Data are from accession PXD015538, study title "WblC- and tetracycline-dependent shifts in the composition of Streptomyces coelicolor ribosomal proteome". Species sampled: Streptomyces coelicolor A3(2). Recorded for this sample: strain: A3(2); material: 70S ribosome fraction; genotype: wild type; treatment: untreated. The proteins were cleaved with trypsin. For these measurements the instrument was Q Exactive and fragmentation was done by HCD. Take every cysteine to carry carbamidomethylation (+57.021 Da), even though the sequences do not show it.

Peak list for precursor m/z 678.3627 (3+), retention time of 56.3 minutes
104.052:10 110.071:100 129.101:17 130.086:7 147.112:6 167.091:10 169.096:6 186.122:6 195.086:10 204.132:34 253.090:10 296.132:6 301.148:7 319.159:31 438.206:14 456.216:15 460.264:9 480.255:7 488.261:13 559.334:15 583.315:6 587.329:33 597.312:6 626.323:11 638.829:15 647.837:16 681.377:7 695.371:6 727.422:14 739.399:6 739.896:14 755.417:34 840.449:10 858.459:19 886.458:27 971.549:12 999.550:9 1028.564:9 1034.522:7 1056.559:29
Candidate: RSMIVPAMLGHTIAVHN[+0.9840]GK
Estimated confidence: 0.99
Modified residues: deamidation on N17 | Elemental formula: C88H149N27O24S2 | Cleavages seen: 14 of 18 | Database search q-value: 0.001 | From protein: Small ribosomal subunit protein uS19 (rpsS, Q9L0D6) | Measured neutral mass: 2032.066 Da | Order not fixed by the main ion series: R1-I4, P6-A7
Peaks accounted for: imm(H) 110.071 | b(7) 755.417 | y(2) 204.132 | b(5) 587.329 | y(3) 319.159 | b(10) 1056.559 | b(8) 886.458 | a(8) 858.459 | y(1)-18 129.101 | b(12)(2+) 647.837 | a(5) 559.334 | y(4) 456.216 | b(12)-18(2+) 638.829 | y(4)-18 438.206 | a(7) 727.422 | b(14)(2+) 739.896 | b(4) 488.261 | y(6) 626.323 | y(8) 840.449 | imm(M) 104.052 | internal GH 195.086 | internal GH-28 167.091 | internal HN[+0.9840] 253.090 | a(10) 1028.564 | a(4) 460.264 | y(9)-18(2+) 480.255 | y(1)-17 130.086 | y(3)-18 301.148 | y(10) 1034.522 | internal PA 169.096 | b(13)-18(2+) 695.371 | y(1) 147.112 | y(2)-18 186.122 | internal GHT 296.132 | y(7) 739.399 | b(11)(2+) 597.312